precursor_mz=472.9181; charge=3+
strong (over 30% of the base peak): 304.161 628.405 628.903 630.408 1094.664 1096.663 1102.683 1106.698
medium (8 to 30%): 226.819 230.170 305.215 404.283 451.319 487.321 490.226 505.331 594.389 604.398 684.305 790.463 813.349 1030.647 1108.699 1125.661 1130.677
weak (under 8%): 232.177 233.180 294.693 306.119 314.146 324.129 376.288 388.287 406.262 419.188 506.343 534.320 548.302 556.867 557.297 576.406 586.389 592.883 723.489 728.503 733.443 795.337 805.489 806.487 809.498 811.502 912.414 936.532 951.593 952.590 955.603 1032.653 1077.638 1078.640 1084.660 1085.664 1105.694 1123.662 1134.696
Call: [TMTpro]-VTVEGHADER
Reliability: near certain, 99%
Close rivals: none close
Elemental formula: C53[13C]7H98N16[15N]2O21
Error: -0.3 ppm
Backbone bonds with an ion: 8 of 9
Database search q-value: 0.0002
Fragment assignments: y2 = 304.161, b2 = 505.331, y6 = 684.305, whole tag = 305.215, y4 = 490.226, b1 = 404.283, b5 = 790.463, b3 = 604.398, b2-H2O = 487.321, y7 = 813.349, y5²⁺ = 314.146, b4 = 733.443, y3 = 419.188, b8²⁺ = 557.297, y7-H2O = 795.337, y8 = 912.414, a1 = 376.288, a3 = 576.406, b3-H2O = 586.389

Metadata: The digesting enzyme was trypsin. Data acquired on Orbitrap Fusion Lumos.